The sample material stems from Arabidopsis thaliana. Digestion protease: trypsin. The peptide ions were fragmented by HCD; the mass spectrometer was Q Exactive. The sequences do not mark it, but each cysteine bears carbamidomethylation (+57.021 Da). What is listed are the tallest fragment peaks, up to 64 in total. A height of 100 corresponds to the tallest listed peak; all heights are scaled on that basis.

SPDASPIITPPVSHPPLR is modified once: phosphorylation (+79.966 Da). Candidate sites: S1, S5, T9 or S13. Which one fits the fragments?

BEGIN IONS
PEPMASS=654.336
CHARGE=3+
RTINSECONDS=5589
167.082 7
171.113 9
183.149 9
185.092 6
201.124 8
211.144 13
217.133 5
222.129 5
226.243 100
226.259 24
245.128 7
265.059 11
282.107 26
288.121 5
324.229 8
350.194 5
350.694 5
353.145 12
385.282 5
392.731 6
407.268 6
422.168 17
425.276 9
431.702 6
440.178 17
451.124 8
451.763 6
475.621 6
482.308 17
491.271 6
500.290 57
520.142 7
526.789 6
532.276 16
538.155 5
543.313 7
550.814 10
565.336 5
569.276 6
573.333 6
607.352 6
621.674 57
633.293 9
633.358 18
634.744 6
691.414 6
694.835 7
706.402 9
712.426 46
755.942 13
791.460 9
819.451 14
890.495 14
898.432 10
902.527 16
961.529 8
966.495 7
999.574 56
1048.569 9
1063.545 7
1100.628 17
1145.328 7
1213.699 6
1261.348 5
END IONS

Compatible with b2 at 265.059, y14^2 at 755.942 and y15^2 at 791.460: S1. Not compatible: S5. ion(s): y13^2 at 712.426, y14^2 at 755.942 and y10 at 1100.628 | fits: S1 | does not fit: T9. y9^2 at 500.290, y13^2 at 712.426 and y9 at 999.574 can be explained by S1 but not by S13. The modification lies on S1, hence S[Phospho]PDASPIITPPVSHPPLR.

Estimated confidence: firm
Ion assignments: y9^2 at 500.29, parent-98^3 at 621.67, y9 at 999.57, y13^2 at 712.43, b3-98 at 282.11, y10 at 1100.63, b5-98 at 440.18, y4 at 482.31, y8 at 902.53, internal PI at 211.14, y14^2 at 755.94, b4-98 at 353.15, b2 at 265.06, y10^2 at 550.81, internal PIIT at 425.28, y15^2 at 791.46, internal PI-28 at 183.15, y6 at 706.40, b4 at 451.12, internal PII at 324.23, b2-98 at 167.08, b5-18 at 520.14, y8^2 at 451.76, y11^2 at 607.35, y11 at 1213.70, internal SP at 185.09, b5 at 538.16
Apparently also in the isolation window: DYKEPPPAPFFEPGELK, charge 3, m/z 654.33; its peaks: y5 at 543.31, b5 at 633.29, b8 at 898.43, y8 at 966.50, y9 at 1063.55